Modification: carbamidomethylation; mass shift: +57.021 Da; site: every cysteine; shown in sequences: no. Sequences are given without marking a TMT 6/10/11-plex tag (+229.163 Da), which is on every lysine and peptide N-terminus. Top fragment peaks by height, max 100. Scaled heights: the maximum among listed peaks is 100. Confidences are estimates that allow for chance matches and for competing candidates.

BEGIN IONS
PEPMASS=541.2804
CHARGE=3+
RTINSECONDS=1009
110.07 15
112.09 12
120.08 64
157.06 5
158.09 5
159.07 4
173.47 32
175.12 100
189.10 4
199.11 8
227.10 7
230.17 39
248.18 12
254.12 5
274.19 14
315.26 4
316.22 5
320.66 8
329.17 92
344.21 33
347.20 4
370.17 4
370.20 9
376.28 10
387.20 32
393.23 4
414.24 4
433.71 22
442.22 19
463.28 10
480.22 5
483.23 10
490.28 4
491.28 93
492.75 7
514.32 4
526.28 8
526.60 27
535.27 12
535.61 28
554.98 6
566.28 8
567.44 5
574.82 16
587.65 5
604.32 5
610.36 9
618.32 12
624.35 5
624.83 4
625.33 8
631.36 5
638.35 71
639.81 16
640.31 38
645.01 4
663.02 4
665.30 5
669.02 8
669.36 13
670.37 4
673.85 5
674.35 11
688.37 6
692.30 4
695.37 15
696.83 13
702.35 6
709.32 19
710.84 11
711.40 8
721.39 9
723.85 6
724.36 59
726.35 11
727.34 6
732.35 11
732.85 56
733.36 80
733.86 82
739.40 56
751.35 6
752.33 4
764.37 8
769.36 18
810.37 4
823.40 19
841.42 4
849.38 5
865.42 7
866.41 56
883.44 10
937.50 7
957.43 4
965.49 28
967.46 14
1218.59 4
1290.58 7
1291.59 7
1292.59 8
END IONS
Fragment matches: y1 = 175.12, y3 = 387.20, y5++ = 329.17, y7 = 883.44, y7++ = 442.22, y8++ = 492.75, y9++ = 566.28, y10++ = 639.81, b1 = 344.21, b2 = 491.28, b3 = 638.35, b4 = 739.40, b6 = 965.49, b8++ = 618.32, b10++ = 724.36, y1-NH3 = 158.09, y3-NH3 = 370.17, y4-NH3 = 526.28, y5-NH3 = 640.31, y5-NH3++ = 320.66, y6-NH3 = 769.36, y7-H2O = 865.42, y7-NH3 = 866.41, y7-NH3++ = 433.71, y8-NH3 = 967.46, b4-H2O = 721.39, a1 = 316.22, a2 = 463.28, a3 = 610.36, a4 = 711.40, a6 = 937.50, prec-H2O+++ = 535.27, prec-NH3+++ = 535.61, int. TP = 199.11, int. PE = 227.10, int. NRPD = 483.23, int. PENRPD = 709.32, R-NH3 immonium = 112.09, F immonium = 120.08, cleaved tag = 230.17
Peptide candidates:
- NFFTPENRPDR - 0.99
Calculated monoisotopic mass: 1620.8211 Da; Error: -1.1 ppm; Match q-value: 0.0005; Source protein: SURF1-like protein (CTHT_0013070, G0S1C1); Species: Chaetomium thermophilum; Order not shown by the fragments: P5-E6, N7-R8, P9-D10

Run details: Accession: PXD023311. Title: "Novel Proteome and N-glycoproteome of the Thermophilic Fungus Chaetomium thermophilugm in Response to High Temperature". Taxon: Thermochaetoides thermophila. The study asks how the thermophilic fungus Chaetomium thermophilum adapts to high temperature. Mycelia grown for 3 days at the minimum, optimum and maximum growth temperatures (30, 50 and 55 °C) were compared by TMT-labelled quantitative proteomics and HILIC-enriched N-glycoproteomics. Conditions of this sample: strain: CGMCC 3.17990; material: mycelium; medium: CCM medium; time: 3 days growth; temperature: 30, 50 and 55 °C mixed in one TMT set; fraction: 11. Digestion of the proteins employed trypsin. The peptide ions were fragmented by HCD; the mass spectrometer was Q Exactive Plus.